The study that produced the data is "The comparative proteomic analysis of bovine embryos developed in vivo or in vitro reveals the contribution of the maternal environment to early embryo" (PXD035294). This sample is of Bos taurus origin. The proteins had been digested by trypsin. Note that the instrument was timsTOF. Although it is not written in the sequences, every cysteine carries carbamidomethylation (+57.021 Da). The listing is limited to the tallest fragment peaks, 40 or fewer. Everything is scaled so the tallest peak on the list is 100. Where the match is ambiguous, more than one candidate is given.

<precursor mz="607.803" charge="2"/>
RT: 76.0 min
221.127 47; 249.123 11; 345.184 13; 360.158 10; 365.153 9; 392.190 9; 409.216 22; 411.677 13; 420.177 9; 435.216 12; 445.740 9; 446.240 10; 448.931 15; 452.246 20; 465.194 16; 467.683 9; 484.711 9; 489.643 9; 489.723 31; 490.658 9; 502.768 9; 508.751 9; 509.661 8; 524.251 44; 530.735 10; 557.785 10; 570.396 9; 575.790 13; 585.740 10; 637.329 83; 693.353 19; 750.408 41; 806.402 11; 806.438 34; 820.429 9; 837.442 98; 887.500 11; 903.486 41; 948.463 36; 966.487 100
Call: TFESLLDFSR
Confidence in the match: near certain
Modifications: none
Molecular formula: C55H83N13O18
Explained intensity: 60%
Bond coverage: 6 of 9
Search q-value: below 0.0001
Stretches of unproven order: T1-F2, F8-R10
Ion assignments: 221.127 a2, 249.123 b2, 360.158 b3-H2O, 392.190 y3-NH3, 409.216 y3, 465.194 b4, 524.251 y4, 637.329 y5, 750.408 y6, 806.402 b7, 820.429 y7-NH3, 837.442 y7, 948.463 y8-H2O, 966.487 y8